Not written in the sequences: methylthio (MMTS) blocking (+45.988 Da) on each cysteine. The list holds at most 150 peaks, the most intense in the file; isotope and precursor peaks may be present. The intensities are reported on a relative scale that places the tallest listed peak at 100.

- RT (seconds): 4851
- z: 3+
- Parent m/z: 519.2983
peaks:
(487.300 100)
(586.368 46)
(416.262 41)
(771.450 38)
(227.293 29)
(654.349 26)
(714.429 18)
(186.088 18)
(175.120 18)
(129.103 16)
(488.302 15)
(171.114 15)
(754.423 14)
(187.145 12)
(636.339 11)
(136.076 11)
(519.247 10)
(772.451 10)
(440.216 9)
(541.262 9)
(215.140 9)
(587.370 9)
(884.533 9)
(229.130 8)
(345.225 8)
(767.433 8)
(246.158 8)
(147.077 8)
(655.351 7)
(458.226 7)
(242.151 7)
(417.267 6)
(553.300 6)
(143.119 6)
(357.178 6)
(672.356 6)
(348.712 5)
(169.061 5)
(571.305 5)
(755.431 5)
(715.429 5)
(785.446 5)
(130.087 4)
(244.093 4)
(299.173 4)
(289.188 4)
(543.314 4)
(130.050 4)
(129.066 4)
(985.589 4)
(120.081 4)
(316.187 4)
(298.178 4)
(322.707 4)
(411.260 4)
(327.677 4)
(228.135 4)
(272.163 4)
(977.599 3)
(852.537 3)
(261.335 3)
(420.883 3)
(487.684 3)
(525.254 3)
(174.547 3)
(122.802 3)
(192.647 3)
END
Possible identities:
- LGGETLTIGQVAAVAR | 99%
Modifications: none
Formula: C67H118N20O22
Order taken from the database: L1-G2
Matched peaks: 143.119 a2; 171.114 b2; 175.120 y1; 186.088 GQ internal; 187.145 TL-CO internal; 215.140 TL internal; 228.135 b3; 229.130 y2-NH3; 242.151 VAA internal; 244.093 GGE internal; 246.158 y2; 272.163 TIG internal; 298.178 TLT-H2O internal; 299.173 IGQ internal; 316.187 TLT internal; 345.225 y3; 357.178 b4; 416.262 y4; 417.267 y4 iso1; 440.216 b5-H2O; 458.226 b5; 487.300 y5; 488.302 y5 iso1; 543.314 a6; 553.300 b6-H2O; 571.305 b6; 586.368 y6; 587.370 y6 iso1; 654.349 b7-H2O; 655.351 b7-H2O iso1; 672.356 b7; 714.429 y7; 715.429 y7 iso1; 754.423 y8-NH3; 755.431 y8-NH3 iso1; 767.433 b8-H2O; 771.450 y8; 772.451 y8 iso1; 785.446 b8; 884.533 y9; 985.589 y10

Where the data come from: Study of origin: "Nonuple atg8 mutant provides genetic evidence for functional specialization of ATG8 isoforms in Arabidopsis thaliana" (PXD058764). Origin (species): Arabidopsis thaliana. The proteins underwent trypsin digestion. Setup: Orbitrap Exploris 480, HCD.